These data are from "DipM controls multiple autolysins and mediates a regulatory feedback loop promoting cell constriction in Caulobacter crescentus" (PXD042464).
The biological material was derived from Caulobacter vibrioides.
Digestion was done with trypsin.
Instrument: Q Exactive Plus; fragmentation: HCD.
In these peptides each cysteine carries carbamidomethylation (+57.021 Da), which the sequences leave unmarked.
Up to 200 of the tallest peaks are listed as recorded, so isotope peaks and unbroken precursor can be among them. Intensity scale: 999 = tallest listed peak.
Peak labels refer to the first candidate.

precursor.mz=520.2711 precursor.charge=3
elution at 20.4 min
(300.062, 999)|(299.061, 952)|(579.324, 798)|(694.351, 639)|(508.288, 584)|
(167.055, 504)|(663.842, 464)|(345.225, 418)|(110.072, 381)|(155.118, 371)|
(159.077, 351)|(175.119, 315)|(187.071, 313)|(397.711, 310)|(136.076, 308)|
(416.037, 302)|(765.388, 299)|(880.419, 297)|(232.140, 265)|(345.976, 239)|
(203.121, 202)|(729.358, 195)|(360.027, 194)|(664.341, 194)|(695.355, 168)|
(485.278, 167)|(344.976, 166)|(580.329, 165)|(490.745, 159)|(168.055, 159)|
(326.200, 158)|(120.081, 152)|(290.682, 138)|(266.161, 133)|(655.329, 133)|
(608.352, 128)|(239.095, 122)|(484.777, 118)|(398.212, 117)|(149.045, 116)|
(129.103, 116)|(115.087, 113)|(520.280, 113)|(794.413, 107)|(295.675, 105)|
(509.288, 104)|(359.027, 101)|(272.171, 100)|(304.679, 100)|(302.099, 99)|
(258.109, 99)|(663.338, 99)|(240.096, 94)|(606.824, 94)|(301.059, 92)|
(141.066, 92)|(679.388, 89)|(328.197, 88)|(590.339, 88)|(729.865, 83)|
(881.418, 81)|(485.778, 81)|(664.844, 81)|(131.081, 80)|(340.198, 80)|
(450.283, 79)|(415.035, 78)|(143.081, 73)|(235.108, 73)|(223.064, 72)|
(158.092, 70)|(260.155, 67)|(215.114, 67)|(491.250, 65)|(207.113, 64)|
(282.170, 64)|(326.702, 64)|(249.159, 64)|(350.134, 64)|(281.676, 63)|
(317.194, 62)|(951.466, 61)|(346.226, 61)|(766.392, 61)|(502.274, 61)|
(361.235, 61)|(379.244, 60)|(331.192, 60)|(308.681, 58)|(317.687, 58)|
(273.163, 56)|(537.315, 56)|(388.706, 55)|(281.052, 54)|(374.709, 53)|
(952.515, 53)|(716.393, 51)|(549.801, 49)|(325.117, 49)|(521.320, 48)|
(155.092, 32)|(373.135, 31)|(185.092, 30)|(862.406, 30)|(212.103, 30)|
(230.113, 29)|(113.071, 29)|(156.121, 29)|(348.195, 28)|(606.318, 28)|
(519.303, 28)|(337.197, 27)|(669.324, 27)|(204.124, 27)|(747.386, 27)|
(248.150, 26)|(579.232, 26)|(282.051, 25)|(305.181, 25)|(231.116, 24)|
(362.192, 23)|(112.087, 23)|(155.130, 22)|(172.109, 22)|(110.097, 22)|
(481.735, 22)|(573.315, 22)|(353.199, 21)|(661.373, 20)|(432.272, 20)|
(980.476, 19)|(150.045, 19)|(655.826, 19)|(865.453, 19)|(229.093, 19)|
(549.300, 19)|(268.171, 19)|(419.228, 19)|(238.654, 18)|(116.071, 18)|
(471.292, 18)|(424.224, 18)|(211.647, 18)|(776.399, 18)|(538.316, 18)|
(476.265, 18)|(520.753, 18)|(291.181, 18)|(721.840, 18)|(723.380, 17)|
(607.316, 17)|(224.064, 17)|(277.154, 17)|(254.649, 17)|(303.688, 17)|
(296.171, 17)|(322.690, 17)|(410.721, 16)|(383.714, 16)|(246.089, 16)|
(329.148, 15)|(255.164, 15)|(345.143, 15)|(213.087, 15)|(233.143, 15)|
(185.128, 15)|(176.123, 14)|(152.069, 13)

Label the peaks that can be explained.
immonium H at 110.072 | immonium R-NH3 at 112.087 | int(AA-CO) at 115.087 | int(AS-CO) at 131.081 | immonium Y at 136.076 | int(AS-H2O) at 141.066 | int(AA) at 143.081 | y(1)-NH3 at 158.092 | int(AS) at 159.077 | y(1) at 175.119 | y(1) iso1 at 176.123 | int(IA) at 185.128 | int(AD) at 187.071 | int(AY-CO) at 207.113 | int(ASA-H2O) at 212.103 | y(2)-NH3 at 215.114 | int(ASA) at 230.113 | y(2) at 232.140 | y(2) iso1 at 233.143 | int(AY) at 235.108 | b(2)-H2O at 248.150 | int(YL-CO) at 249.159 | y(4)(2+) at 254.649 | int(AAD) at 258.109 | b(5)-H2O(2+) at 260.155 | b(2) at 266.161 | int(YL) at 277.154 | b(6)-H2O(2+) at 295.675 | int(DAD) at 302.099 | b(6)(2+) at 304.679 | b(6)(2+) iso1 at 305.181 | y(3)-NH3 at 328.197 | int(AADA) at 329.148 | b(7)-H2O(2+) at 331.192 | b(7)(2+) at 340.198 | int(SAAD) at 345.143 | y(3) at 345.225 | y(3) iso1 at 346.226 | int(AYL) at 348.195 | int(DAY) at 350.134 | b(3)-H2O at 361.235 | int(ADAD) at 373.135 | b(3) at 379.244 | b(8)-H2O(2+) at 388.706 | b(8)(2+) at 397.711 | b(8)(2+) iso1 at 398.212 | b(9)-H2O(2+) at 424.224 | b(4)-H2O at 432.272 | b(4) at 450.283 | b(10)-H2O(2+) at 481.735 | b(10)(2+) at 490.745 | b(10)(2+) iso1 at 491.250 | y(4) at 508.288 | y(4) iso1 at 509.288 | b(5) at 537.315 | b(5) iso1 at 538.316 | y(5) at 579.324 | y(5) iso1 at 580.329 | b(6)-H2O at 590.339 | b(6) at 608.352 | b(13)-H2O(2+) at 655.329 | b(13)-H2O(2+) iso1 at 655.826 | b(7)-H2O at 661.373 | b(7) at 679.388 | y(6) at 694.351 | y(6) iso1 at 695.355 | y(7)-H2O at 747.386 | y(7) at 765.388 | y(7) iso1 at 766.392 | b(8)-H2O at 776.399 | b(8) at 794.413 | y(8)-H2O at 862.406 | b(9) at 865.453 | y(8) at 880.419 | y(8) iso1 at 881.418 | b(10) at 980.476

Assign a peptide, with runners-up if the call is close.
  HKIASAADADAYLGR (confidence 0.99)